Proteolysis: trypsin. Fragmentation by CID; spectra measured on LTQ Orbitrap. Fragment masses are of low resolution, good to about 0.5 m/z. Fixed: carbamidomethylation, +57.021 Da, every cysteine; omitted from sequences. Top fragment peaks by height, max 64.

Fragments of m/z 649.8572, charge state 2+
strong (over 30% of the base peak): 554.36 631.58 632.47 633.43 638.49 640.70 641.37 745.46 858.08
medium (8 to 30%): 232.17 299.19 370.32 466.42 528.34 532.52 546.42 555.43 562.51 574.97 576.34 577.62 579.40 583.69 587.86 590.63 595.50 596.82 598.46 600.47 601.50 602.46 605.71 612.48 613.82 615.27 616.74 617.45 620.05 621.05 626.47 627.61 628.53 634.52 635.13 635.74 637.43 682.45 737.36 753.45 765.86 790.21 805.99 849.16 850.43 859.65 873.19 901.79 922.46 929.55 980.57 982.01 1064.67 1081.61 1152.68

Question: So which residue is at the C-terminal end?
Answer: Glutamine, written Q.

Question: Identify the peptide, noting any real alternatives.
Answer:
1. AQVAALQANLTAQ (confidence 0.99)

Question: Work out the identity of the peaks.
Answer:
  299.19 b3
  370.32 b4
  528.34 y5-H2O
  546.42 y5
  554.36 b6
  555.43 b6 iso1
  617.45 y6
  640.70 prec-H2O 2+
  682.45 b7
  745.46 y7
  753.45 b8
  929.55 y9
  980.57 b10
  1064.67 b11-NH3
  1081.61 b11
  1152.68 b12